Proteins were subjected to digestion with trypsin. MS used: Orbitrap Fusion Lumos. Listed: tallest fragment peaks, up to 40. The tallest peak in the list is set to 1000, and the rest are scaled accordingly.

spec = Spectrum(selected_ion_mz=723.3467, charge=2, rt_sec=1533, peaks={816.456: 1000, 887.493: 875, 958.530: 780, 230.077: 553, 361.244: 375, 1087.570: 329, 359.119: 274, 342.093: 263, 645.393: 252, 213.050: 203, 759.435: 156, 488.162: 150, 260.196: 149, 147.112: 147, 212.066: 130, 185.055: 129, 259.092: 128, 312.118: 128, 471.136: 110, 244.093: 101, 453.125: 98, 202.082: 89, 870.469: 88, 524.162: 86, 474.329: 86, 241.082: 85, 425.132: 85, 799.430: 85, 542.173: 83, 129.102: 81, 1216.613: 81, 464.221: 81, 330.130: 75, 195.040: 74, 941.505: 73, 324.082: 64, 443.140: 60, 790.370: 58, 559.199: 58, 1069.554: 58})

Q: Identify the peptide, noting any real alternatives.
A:
1. DNEEAAGNGNITLK | 0.99

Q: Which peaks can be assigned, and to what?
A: 816.456 y8 | 887.493 y9 | 958.530 y10 | 230.077 b2 | 361.244 y3 | 1087.570 y11 | 359.119 b3 | 342.093 b3-17 | 645.393 y6 | 213.050 b2-17 | 759.435 y7 | 488.162 b4 | 260.196 y2 | 147.112 y1 | 212.066 b2-18 | 259.092 int(EE) | 312.118 int(EEA-18) | 471.136 b4-17 | 244.093 int(NE) | 202.082 a2 | 870.469 y9-17 | 474.329 y4 | 241.082 int(EE-18) | 799.430 y8-17 | 542.173 b5-17 | 129.102 y1-18 | 1216.613 y12 | 330.130 int(EEA) | 941.505 y10-17 | 559.199 b5 | 1069.554 y11-18